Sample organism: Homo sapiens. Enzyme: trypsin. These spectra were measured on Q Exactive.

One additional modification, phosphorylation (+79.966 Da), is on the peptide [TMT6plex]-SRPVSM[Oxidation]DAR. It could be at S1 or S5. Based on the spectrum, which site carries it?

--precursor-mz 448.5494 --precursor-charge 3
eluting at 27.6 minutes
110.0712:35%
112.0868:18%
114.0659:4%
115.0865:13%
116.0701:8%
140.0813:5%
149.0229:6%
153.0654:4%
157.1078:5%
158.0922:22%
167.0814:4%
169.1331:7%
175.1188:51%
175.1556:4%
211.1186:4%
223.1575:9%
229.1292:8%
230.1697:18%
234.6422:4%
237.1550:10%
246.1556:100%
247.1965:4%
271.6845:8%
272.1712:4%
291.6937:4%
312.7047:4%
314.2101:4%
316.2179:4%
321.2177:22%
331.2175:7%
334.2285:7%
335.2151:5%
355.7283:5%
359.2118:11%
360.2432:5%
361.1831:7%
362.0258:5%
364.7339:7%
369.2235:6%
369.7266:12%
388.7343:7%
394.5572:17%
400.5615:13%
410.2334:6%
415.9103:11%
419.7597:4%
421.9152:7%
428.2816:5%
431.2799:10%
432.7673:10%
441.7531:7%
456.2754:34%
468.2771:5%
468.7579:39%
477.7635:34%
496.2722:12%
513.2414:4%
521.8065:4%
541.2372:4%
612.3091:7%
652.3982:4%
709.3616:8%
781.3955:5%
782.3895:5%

The modification is placed on S5, which gives [TMT6plex]-SRPVS[Phospho]M[Oxidation]DAR. What is seen for b2(2+) at 237.1550 and b4(2+) at 335.2151 fits S5 and does not fit S1.

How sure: very high
Explained peaks: 175.1188 -> y1 +R, 246.1556 -> y2 +A, 361.1831 -> y3 +D, 237.1550 -> b2(2+) +[TMT6plex]-SR, 335.2151 -> b4(2+) +PV, 157.1078 -> y1-H2O, 158.0922 -> y1-NH3, 229.1292 -> y2-NH3, 456.2754 -> b2-NH3, 652.3982 -> b4-NH3, 369.7266 -> b5-H3PO4(2+), 541.2372 -> b7-NH3(2+), 112.0868 -> R-NH3 immonium, 230.1697 -> cleaved tag